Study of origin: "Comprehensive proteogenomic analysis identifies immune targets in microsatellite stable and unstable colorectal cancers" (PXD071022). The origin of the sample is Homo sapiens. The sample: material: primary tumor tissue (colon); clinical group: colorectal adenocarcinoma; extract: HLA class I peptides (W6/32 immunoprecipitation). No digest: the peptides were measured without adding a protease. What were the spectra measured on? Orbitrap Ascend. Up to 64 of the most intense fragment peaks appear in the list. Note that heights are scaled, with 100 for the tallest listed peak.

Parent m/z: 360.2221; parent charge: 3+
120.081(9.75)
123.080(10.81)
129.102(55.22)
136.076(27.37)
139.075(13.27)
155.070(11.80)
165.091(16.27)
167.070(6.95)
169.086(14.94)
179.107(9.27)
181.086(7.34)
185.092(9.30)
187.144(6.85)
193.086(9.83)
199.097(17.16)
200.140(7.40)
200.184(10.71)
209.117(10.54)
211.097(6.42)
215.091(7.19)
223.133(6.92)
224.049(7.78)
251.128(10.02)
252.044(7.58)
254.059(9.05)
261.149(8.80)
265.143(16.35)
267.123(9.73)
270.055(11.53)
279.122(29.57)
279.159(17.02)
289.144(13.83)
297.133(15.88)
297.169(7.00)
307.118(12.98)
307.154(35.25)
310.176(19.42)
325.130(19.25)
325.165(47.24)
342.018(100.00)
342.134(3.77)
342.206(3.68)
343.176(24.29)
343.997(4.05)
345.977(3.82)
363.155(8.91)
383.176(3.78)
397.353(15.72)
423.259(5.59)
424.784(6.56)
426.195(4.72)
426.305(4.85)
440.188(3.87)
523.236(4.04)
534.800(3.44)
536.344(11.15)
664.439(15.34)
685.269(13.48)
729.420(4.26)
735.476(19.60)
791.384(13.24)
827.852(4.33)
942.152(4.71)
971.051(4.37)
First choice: ETIAKLIKY
Match confidence: high, 85%
Not ruled out: n/a
Monoisotopic mass: 1077.6434 Da
Share of listed intensity explained: 12%
Cleavages seen: 6 of 8
Protein: Glutamine--fructose-6-phosphate aminotransferase [isomerizing] 2 (GFPT2, O94808)
Protein positions: 147-155
Organism: Homo sapiens
Observed mass: 1077.644 Da
Fragment matches: [(136.076, "imm. Y"), (310.176, "y2"), (423.259, "y3"), (424.784, "y7²⁺"), (536.344, "y4"), (664.439, "y5"), (735.476, "y6")]